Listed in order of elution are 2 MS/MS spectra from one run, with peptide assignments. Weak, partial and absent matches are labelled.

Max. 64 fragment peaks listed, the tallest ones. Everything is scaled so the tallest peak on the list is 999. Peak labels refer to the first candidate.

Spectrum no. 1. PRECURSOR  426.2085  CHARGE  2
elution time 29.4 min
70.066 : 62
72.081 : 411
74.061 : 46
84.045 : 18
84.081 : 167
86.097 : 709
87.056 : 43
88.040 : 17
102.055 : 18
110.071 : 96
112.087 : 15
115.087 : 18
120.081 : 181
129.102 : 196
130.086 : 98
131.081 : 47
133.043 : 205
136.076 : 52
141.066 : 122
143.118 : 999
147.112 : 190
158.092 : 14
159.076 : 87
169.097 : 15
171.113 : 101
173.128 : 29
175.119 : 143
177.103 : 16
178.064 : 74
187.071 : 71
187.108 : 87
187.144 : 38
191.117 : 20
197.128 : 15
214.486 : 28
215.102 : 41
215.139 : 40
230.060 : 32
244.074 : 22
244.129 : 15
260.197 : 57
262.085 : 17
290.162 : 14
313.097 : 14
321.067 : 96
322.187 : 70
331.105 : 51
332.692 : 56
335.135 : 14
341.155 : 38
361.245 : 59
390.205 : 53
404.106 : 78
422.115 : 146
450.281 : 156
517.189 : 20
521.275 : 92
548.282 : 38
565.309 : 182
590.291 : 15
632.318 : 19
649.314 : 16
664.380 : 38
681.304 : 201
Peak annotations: y1 = 147.112; y2 = 260.197; y3 = 361.245; y4 = 521.275; y5 = 681.304; y5²⁺ = 341.155; b2 = 171.113; y1-H2O = 129.102; y1-NH3 = 130.086; a2 = 143.118; internal TL-CO = 187.144; internal TL-H2O = 197.128; internal TL = 215.139; internal C(cam)T-H2O = 244.074; internal C(cam)T = 262.085; internal C(cam)C(cam) = 321.067; internal C(cam)C(cam)T-H2O = 404.106; internal C(cam)C(cam)T = 422.115; T immonium = 74.061; K-NH3 immonium = 84.081; L/I immonium = 86.097; C(cam) immonium = 133.043
Top candidate: GLC(cam)C(cam)TLK, probable
Mods: carbamidomethylation on C3 and carbamidomethylation on C4
Intensity explained: 59%
Bond coverage: 5 of 6
Precursor neutral mass: 850.402 Da

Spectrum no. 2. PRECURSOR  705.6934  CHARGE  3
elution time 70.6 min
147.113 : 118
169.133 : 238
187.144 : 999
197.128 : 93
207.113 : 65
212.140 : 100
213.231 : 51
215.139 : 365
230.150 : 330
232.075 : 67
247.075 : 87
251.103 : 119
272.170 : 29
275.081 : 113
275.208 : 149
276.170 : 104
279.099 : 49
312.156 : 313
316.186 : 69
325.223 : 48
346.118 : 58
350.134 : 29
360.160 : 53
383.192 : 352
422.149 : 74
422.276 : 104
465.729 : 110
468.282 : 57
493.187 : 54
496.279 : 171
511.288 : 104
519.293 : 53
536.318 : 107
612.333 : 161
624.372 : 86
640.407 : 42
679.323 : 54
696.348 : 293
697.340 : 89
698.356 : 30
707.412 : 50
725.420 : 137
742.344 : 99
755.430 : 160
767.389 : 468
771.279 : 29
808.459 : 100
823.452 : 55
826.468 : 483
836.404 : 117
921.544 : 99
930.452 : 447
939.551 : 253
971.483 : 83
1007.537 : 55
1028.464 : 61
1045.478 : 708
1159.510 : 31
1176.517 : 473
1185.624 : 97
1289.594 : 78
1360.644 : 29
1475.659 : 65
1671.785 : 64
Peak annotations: none made
Top candidate: no peptide assigned
Precursor neutral mass: 2114.058 Da

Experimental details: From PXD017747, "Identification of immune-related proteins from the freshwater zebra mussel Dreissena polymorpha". The sample was prepared from Dreissena polymorpha. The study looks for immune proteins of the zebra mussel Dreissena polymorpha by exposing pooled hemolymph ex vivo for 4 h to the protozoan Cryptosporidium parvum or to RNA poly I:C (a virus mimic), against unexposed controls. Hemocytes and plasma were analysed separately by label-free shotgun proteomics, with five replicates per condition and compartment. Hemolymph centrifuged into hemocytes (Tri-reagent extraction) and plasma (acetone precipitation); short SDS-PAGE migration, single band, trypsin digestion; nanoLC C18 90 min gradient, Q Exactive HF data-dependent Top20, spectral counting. Digest: trypsin. Instrument | Q Exactive HF.